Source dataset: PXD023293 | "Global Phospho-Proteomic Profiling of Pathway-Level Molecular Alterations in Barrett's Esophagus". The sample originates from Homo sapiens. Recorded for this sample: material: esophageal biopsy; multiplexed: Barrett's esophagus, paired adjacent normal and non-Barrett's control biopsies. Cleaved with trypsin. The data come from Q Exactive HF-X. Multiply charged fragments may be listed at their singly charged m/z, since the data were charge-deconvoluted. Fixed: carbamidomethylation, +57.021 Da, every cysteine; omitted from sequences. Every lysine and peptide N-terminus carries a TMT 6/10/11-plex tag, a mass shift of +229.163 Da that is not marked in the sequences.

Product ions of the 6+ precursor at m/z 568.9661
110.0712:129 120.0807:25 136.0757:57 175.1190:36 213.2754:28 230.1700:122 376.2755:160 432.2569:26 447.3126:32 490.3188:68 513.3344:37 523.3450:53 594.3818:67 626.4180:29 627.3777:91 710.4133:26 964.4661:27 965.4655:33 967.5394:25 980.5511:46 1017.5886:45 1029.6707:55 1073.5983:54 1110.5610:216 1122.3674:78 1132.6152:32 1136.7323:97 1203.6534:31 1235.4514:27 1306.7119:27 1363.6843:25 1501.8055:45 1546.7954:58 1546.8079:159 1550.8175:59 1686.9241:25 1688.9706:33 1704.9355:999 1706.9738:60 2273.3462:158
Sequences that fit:
  VPGNFHVSTHSATAQPQNPDMTHVIHK (60%)
  other (40%)
Observed mass: 3407.753 Da
Peak identities: y1 at 376.2755 | imm. H at 110.0712 | cleaved tag at 230.1700 | b13-H2O at 1546.7954 | b7 at 980.5511 | y2 at 513.3344 | y3 at 626.4180 | y9 at 1306.7119 | imm. F at 120.0807